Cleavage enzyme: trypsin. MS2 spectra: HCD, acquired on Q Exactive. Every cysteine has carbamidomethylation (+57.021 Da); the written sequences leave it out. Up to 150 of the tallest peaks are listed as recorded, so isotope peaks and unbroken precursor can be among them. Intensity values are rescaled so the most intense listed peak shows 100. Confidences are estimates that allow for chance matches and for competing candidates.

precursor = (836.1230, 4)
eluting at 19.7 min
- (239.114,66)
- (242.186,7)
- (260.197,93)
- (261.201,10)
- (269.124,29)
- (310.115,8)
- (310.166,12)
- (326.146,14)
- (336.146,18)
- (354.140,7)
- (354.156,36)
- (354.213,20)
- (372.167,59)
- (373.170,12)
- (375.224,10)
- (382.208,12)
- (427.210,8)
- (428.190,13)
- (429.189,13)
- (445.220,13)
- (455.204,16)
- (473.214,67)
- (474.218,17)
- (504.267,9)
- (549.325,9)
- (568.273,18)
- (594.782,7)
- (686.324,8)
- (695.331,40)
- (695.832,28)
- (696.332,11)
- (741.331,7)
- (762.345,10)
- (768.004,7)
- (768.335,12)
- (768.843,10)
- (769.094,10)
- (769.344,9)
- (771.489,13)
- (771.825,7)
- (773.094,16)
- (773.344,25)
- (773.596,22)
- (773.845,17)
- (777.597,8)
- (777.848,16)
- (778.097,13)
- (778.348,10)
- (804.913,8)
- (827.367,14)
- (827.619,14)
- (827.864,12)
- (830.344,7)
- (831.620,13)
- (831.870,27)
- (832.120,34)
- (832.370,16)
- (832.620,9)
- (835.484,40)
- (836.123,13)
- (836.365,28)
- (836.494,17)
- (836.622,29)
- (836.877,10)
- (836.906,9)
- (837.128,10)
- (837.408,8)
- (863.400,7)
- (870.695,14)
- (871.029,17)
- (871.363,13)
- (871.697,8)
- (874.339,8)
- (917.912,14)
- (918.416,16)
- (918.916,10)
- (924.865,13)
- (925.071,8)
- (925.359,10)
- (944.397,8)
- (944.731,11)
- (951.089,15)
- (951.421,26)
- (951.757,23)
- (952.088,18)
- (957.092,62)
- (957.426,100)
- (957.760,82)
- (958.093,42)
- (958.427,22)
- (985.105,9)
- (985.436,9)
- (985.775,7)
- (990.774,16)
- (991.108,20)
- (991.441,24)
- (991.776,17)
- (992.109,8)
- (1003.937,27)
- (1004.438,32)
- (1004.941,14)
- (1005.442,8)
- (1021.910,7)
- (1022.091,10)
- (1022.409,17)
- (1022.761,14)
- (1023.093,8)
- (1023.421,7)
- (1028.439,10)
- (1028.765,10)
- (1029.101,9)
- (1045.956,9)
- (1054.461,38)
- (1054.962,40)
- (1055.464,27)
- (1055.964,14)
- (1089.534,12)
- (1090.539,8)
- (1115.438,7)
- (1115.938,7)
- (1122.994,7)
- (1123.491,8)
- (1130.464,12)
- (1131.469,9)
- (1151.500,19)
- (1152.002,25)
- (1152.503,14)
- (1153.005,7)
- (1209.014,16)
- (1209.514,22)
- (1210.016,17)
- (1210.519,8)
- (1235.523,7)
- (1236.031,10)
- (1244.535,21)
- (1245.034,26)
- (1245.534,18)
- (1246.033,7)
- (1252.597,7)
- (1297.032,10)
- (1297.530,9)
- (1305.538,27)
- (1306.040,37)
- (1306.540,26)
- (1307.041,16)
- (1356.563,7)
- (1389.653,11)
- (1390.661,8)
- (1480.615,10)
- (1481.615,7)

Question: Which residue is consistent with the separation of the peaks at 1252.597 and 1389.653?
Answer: That is a gap of 137.056, so it matches histidine (H) (residue mass 137.059).

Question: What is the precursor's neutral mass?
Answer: The expression (m/z − 1.00728) × 4 evaluates to 3340.463 Da.

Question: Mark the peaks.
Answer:
260.197	y2
375.224	y3
504.267	y4
1089.534	y8
1252.597	y9
1389.653	y10
695.331	y10++
917.912	y14++
1003.937	y16++
1054.461	y17++
1122.994	y18++
1151.500	y19++
768.004	y19+++
1209.014	y20++
1244.535	y21++
957.092	y25+++
990.774	y26+++
777.597	y27++++
372.167	b3
473.214	b4
741.331	b7
242.186	y2-H2O
686.324	y10-H2O++
1045.956	y17-NH3++
1235.523	y21-H2O++
354.156	b3-H2O
455.204	b4-H2O
445.220	a4
831.620	prec-H2O++++
831.870	prec-NH3++++
836.123	prec++++
239.114	int. HT
269.124	int. PGN
310.115	int. DGH
326.146	int. SHT
373.170	int. TGDV
382.208	int. PGNI
568.273	int. PGNIAD
261.201	y2 13C
474.218	b4 13C
695.832	y10++ 13C
696.332	y10++ 13C2
768.335	y19+++ 13C
777.848	y27++++ 13C
778.097	y27++++ 13C2
778.348	y27++++ 13C3
832.120	prec-NH3++++ 13C
832.370	prec-NH3++++ 13C2
832.620	prec-NH3++++ 13C3
918.416	y14++ 13C
918.916	y14++ 13C2
957.426	y25+++ 13C
957.760	y25+++ 13C2
958.093	y25+++ 13C3
991.108	y26+++ 13C
991.441	y26+++ 13C2
991.776	y26+++ 13C3
1004.438	y16++ 13C
1004.941	y16++ 13C2
1005.442	y16++ 13C3
1054.962	y17++ 13C
1055.464	y17++ 13C2
1055.964	y17++ 13C3
1090.539	y8 13C
1123.491	y18++ 13C
1152.002	y19++ 13C
1152.503	y19++ 13C2
1153.005	y19++ 13C3
1209.514	y20++ 13C
1210.016	y20++ 13C2
1210.519	y20++ 13C3
1236.031	y21-H2O++ 13C
1245.034	y21++ 13C
1245.534	y21++ 13C2
1246.033	y21++ 13C3
1390.661	y10 13C

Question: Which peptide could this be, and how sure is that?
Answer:
* FSHTPGNIADGHTGDVACDHYHRYEEDIK: firm